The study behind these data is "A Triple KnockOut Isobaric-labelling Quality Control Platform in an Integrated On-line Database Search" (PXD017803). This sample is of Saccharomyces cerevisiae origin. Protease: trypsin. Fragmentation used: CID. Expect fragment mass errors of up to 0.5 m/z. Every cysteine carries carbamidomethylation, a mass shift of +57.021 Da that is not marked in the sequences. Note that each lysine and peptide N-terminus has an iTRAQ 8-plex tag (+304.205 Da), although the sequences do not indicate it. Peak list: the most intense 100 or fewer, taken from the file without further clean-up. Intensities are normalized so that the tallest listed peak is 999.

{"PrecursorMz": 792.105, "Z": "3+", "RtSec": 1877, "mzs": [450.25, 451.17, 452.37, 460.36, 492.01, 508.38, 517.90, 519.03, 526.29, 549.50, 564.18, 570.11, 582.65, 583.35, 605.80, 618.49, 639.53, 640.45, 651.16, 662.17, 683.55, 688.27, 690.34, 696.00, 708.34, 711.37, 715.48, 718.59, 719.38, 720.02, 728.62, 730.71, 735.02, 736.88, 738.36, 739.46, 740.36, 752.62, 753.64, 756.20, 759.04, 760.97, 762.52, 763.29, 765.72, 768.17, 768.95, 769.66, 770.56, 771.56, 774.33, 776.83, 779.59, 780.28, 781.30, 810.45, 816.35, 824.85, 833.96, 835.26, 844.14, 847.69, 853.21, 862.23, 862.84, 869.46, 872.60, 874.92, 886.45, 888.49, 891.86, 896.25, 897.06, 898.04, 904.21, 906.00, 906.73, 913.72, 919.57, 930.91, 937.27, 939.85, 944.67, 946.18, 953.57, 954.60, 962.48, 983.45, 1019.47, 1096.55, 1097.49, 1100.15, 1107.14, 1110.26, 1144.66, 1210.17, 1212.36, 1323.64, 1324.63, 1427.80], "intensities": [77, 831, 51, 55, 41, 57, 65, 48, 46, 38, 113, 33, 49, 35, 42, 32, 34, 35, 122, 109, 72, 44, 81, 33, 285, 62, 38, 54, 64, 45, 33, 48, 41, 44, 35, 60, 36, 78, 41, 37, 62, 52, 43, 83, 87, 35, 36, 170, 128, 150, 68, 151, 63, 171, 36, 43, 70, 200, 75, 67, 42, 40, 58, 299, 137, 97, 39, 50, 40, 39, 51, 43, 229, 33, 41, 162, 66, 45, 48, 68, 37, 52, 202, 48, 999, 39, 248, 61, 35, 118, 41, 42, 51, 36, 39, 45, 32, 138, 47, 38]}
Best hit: TYNWNLNLNTQGSIK
Confidence: 99%
Elemental formula: C92[13C]14H168N28[15N]2O31
Calculated mass: 2373.2902 Da
Intensity explained: 49%
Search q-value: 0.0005
Assigned peaks:
y1	451.17
y1+i	452.37
y2	564.18
y3	651.16
b8(2+)	662.17
y4-H2O	690.34
y4	708.34
b10(2+)	769.66
b11-H2O(2+)	824.85
b12(2+)	862.23
b4	869.46
b13-H2O(2+)	897.06
b13(2+)	906.00
b14-H2O(2+)	953.57
b14(2+)	962.48
b5	983.45
b6	1096.55
b6+i	1097.49
b8	1323.64
b8+i	1324.63